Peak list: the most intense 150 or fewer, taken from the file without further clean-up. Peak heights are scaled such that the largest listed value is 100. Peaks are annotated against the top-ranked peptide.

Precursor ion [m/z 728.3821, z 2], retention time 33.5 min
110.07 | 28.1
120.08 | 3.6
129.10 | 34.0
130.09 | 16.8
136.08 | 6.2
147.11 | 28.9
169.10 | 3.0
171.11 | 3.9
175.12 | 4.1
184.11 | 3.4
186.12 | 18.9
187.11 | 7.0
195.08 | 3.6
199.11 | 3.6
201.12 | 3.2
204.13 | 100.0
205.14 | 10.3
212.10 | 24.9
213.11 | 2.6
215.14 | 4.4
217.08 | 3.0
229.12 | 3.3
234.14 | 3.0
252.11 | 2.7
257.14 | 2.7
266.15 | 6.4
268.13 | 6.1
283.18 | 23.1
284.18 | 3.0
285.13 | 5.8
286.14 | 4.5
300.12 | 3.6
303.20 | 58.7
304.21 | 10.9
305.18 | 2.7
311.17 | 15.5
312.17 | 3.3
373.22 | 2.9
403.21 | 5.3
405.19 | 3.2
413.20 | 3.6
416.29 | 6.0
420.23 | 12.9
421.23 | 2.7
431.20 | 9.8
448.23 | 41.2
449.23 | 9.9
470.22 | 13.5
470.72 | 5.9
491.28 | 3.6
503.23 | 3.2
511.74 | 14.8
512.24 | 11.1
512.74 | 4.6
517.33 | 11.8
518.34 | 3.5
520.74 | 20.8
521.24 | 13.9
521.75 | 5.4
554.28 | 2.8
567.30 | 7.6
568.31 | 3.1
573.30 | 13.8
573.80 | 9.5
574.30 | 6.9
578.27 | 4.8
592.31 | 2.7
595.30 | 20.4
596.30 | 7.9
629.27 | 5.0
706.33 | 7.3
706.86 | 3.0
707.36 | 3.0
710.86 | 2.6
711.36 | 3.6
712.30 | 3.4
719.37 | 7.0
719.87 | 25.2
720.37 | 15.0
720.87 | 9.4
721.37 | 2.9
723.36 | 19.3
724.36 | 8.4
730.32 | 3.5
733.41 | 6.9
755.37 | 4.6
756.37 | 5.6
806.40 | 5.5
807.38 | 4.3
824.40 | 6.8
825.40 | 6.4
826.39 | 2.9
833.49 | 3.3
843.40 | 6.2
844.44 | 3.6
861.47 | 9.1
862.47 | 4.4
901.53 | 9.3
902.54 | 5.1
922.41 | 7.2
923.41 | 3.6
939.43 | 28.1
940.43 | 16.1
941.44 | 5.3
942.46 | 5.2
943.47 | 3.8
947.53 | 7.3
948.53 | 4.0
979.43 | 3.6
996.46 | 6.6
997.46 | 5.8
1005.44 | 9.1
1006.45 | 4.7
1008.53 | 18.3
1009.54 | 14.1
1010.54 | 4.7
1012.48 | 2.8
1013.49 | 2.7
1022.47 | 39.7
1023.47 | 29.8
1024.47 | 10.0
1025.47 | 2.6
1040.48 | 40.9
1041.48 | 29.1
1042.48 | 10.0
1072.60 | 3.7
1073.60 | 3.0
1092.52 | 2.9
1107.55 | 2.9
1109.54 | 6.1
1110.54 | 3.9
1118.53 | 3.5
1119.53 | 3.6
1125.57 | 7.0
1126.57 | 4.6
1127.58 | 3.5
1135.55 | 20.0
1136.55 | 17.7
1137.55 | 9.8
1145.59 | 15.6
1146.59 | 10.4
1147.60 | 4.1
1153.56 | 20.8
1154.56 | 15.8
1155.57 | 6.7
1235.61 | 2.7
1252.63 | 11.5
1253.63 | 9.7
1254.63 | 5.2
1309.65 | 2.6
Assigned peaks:
110.07 imm(H)
120.08 imm(F)
129.10 y1-H2O
130.09 y1-NH3
147.11 y1
184.11 a2
186.12 y2-H2O
187.11 y2-NH3
195.08 b2-NH3
204.13 y2
205.14 y2 13C
212.10 b2
213.11 b2 13C
215.14 int. TI
217.08 int. TD
257.14 int. HF-CO
283.18 a3
284.18 a3 13C
285.13 int. HF
303.20 y3
304.21 y3 13C
311.17 b3
312.17 b3 13C
416.29 y4
420.23 a4
421.23 a4 13C
431.20 b4-NH3
448.23 b4
449.23 b4 13C
470.22 b8++
470.72 b8++ 13C
511.74 b9-H2O++
512.24 b9-H2O++ 13C
512.74 b9-H2O++ 13C2
517.33 y5
518.34 y5 13C
520.74 b9++
521.24 b9++ 13C
521.75 b9++ 13C2
567.30 a5
568.31 a5 13C
573.30 y10++
573.80 y10++ 13C
574.30 y10++ 13C2
578.27 b5-NH3
595.30 b5
596.30 b5 13C
706.33 b6-NH3
719.37 p-H2O++
719.87 p-NH3++
720.37 p-NH3++ 13C
720.87 p-NH3++ 13C2
721.37 p-NH3++ 13C3
723.36 b6
724.36 b6 13C
733.41 y7
806.40 b7-H2O
807.38 b7-NH3
824.40 b7
844.44 y8-NH3
861.47 y8
862.47 y8 13C
922.41 b8-NH3
923.41 b8-NH3 13C
939.43 b8
940.43 b8 13C
941.44 b8 13C2
1008.53 y9
1009.54 y9 13C
1010.54 y9 13C2
1012.48 a9
1013.49 a9 13C
1022.47 b9-H2O
1023.47 b9-H2O 13C
1024.47 b9-H2O 13C2
1025.47 b9-H2O 13C3
1040.48 b9
1041.48 b9 13C
1042.48 b9 13C2
1125.57 a10
1126.57 a10 13C
1127.58 a10 13C2
1135.55 b10-H2O
1136.55 b10-H2O 13C
1137.55 b10-H2O 13C2
1145.59 y10
1146.59 y10 13C
1147.60 y10 13C2
1153.56 b10
1154.56 b10 13C
1155.57 b10 13C2
1235.61 b11-NH3
1252.63 b11
1253.63 b11 13C
1254.63 b11 13C2
1309.65 b12
Match: (+26)-QGVHFQTDTIVGK
P(correct): 85%
Close rivals: anything else, probability 15%
Modifications: an acetaldehyde adduct on the N-terminus; Neutral mass: 1454.750 Da

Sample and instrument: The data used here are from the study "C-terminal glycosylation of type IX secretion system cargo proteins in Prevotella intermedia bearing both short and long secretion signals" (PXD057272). Organism: Prevotella intermedia ATCC 25611 = DSM 20706. The sample: strain: ATCC 25611; medium: brain-heart infusion and tryptic soy broth with hemin, vitamin K and cysteine; time: 24 h growth. Proteolysis: trypsin. Source instrument: Orbitrap Fusion Lumos.